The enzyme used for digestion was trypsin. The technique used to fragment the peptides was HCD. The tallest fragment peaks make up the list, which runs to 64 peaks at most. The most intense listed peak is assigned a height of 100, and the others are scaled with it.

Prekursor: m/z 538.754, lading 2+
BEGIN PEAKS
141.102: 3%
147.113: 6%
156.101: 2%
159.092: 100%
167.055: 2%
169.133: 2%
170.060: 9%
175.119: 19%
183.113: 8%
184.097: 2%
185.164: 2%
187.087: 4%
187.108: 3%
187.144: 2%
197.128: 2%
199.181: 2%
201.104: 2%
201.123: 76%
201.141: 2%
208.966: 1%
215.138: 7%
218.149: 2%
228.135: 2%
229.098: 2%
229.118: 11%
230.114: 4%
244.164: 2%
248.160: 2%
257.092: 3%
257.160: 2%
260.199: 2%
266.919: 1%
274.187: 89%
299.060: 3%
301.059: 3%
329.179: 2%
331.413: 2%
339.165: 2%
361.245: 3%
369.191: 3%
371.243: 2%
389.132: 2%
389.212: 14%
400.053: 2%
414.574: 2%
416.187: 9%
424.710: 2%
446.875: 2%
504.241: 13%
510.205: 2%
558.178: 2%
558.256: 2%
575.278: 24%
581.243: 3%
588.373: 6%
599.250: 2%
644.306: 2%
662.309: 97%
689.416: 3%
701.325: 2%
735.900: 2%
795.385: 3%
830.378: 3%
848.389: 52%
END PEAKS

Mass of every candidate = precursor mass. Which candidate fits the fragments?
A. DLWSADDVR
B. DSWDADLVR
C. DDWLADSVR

Which one? A, DLWSADDVR. Matched b and y fragment ions: 8 for A, 2 for B and 2 for C.

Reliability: 0.99
Explained peaks:
175.119,y1
274.187,y2
389.212,y3
504.241,y4
575.278,y5
662.309,y6
848.389,y7
229.118,b2
257.160,y2-NH3
558.256,y5-NH3
644.306,y6-H2O
830.378,y7-H2O
416.187,y7-NH3++
201.123,a2
389.132,internal-SADD
159.092,immonium W